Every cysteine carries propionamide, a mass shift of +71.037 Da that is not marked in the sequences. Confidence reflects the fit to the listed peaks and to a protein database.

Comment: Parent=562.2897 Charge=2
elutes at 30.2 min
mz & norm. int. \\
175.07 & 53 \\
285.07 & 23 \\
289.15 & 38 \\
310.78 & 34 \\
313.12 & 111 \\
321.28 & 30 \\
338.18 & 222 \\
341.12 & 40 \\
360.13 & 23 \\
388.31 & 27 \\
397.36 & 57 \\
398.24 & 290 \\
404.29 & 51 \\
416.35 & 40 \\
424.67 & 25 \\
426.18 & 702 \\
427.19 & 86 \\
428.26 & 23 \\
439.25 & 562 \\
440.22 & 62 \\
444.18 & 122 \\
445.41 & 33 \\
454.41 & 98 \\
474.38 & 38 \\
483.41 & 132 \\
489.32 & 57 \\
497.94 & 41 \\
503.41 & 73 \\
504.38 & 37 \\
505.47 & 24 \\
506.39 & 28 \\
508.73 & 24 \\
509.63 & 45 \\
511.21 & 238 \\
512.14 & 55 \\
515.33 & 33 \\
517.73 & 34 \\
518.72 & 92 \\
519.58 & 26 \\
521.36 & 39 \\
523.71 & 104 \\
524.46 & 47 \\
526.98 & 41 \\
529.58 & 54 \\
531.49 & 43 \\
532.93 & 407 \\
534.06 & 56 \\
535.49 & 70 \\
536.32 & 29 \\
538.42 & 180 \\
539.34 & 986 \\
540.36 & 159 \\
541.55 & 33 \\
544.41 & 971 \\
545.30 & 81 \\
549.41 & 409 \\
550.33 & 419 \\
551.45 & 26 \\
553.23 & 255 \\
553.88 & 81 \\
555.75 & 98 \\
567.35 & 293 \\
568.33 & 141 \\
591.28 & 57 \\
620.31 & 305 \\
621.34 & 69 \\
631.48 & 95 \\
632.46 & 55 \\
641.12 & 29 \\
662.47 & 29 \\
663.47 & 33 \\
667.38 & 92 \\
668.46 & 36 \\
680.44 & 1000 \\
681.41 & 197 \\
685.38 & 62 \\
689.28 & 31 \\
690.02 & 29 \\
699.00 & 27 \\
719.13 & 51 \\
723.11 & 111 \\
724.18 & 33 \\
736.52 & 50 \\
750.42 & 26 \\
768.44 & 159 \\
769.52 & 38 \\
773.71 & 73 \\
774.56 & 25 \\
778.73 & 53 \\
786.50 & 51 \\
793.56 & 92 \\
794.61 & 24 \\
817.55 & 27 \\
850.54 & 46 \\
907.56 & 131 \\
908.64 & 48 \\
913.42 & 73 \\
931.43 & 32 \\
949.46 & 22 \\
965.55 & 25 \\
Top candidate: ESGGLIQTYR
Certainty: 0.99
Not ruled out: none in contention
Error: -1.9 ppm
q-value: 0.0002
Residues the ladder does not order: E1-S2
Ions assigned:
175.07,y1
338.18,y2
439.25,y3
567.35,y4
680.44,y5
793.56,y6
850.54,y7
907.56,y8
454.41,y8 2+
444.18,b5
685.38,b7
786.50,b8
949.46,b9
550.33,y4-NH3
662.47,y5-H2O
313.12,b4-H2O
539.34,b6-H2O
667.38,b7-H2O
768.44,b8-H2O
931.43,b9-H2O
426.18,y7 2+ or b5-H2O
553.23,parent-H2O 2+
440.22,y3 isotope
540.36,b6-H2O isotope
551.45,y4-NH3 isotope
568.33,y4 isotope
668.46,b7-H2O isotope
681.41,y5 isotope
769.52,b8-H2O isotope
794.61,y6 isotope
908.64,y8 isotope

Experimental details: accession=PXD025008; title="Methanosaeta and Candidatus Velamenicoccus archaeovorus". Peptides were produced with trypsin as the protease. The spectra come from LTQ Orbitrap Velos, and fragmentation was by CID. MS2 resolution: low (0.5 m/z tolerance).